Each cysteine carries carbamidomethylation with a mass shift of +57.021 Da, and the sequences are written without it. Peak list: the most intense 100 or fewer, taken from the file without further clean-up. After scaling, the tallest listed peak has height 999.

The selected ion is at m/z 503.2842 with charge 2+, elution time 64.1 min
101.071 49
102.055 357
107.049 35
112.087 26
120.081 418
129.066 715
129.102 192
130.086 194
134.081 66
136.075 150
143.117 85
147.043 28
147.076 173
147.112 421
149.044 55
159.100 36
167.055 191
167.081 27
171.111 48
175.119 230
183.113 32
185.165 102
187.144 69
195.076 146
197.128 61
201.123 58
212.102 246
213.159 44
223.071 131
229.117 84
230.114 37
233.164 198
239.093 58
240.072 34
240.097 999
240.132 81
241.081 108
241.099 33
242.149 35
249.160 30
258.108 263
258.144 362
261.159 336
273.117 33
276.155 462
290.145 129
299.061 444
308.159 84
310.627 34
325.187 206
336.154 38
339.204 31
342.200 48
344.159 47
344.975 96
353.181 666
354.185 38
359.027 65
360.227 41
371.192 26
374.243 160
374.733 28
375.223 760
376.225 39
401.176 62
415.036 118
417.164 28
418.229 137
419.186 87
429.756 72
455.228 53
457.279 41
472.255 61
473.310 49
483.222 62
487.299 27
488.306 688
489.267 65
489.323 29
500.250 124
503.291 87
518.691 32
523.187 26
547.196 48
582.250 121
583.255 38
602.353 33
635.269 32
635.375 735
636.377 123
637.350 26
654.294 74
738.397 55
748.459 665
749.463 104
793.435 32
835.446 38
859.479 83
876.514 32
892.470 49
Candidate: EQLFIVEK, probability 99%
Theoretical neutral mass: 1004.5542 Da
Explained intensity: 63%
Bond coverage: 7 of 7
Taxon: Marchantia polymorpha
Observed mass: 1004.554 Da
Residues the ladder does not order: none
Peak identities: Q immonium = 101.07, a(1) = 102.06, F immonium = 120.08, y(1)-H2O = 129.10, y(1)-NH3 = 130.09, y(1) = 147.11, IV-CO internal = 185.17, VE-CO internal = 201.12, IV internal = 213.16, VE internal = 229.12, a(2) = 230.11, LF-CO internal = 233.16, b(2)-H2O = 240.10, b(2)-NH3 = 241.08, b(2)-H2O+i = 241.10, QL internal = 242.15, b(2) = 258.11, y(2)-H2O = 258.14, LF internal = 261.16, y(2) = 276.16, IVE internal = 342.20, b(3)-H2O = 353.18, b(3)-H2O+i = 354.19, FIV internal = 360.23, b(3) = 371.19, LFI internal = 374.24, y(6)(2+) = 374.73, y(3) = 375.22, y(3)+i = 376.23, y(7)-H2O(2+) = 429.76, LFIV internal = 473.31, y(4) = 488.31, FIVE internal = 489.27, b(4)-H2O = 500.25, y(5) = 635.38, y(5)+i = 636.38, y(6) = 748.46, y(6)+i = 749.46, y(7) = 876.51

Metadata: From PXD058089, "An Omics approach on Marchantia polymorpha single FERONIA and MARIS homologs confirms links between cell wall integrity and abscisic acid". The sample derives from Marchantia polymorpha. Conditions of this sample: run type: fraction series; material: thallus with rhizoids; pooled conditions: Tak-1, Tak-2, Mpfer-1, Mpmri-1; extract: strong cation exchange fractionation; fraction: SCX fraction 5. Enzyme used for proteolysis: trypsin. Acquisition details: instrument Q Exactive Plus, fragmentation HCD.